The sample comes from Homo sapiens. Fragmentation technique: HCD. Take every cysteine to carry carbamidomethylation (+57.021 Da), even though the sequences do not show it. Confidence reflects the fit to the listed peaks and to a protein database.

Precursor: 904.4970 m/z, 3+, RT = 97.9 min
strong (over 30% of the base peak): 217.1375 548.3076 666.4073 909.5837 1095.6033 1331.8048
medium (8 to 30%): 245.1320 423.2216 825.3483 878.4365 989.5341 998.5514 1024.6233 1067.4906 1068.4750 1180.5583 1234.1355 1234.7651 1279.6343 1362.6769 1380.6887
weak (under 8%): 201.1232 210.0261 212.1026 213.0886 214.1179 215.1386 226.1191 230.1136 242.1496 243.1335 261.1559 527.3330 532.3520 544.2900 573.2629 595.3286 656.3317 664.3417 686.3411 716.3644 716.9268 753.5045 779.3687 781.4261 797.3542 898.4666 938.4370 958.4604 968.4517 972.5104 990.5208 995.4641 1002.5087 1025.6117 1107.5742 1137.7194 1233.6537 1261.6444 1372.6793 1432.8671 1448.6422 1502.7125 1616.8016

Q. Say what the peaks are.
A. 666.41: y13++; 1331.80: y13; 909.58: y9; 1234.77: y12; 1180.56: b10; 1067.49: b9; 1024.62: y10; 1380.69: b12; 1279.63: b11; 1362.68: b12-H2O; 825.35: b7; 938.44: b8; 201.12: internal VT; 716.93: y14++; 1137.72: y11; 753.50: y7; 1432.87: y14; 215.14: internal LE-CO; 1261.64: b11-H2O; 243.13: internal LE; 527.33: y5

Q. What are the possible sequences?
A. WTHEDGVLELVTPPLN(deam)GVILPGVVR
Probability: 0.99

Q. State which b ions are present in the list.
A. b7, b8, b9, b10, b11 and b12.

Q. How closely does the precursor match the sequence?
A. We calculate m/z 904.4971, so the error is -0.1 ppm.

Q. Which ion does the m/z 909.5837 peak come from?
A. m/z 909.5837 = y9; the last 9 residues (GVILPGVVR), charge 1+.

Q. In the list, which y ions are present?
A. y5, y7, y9, y10, y11, y12, y13 and y14.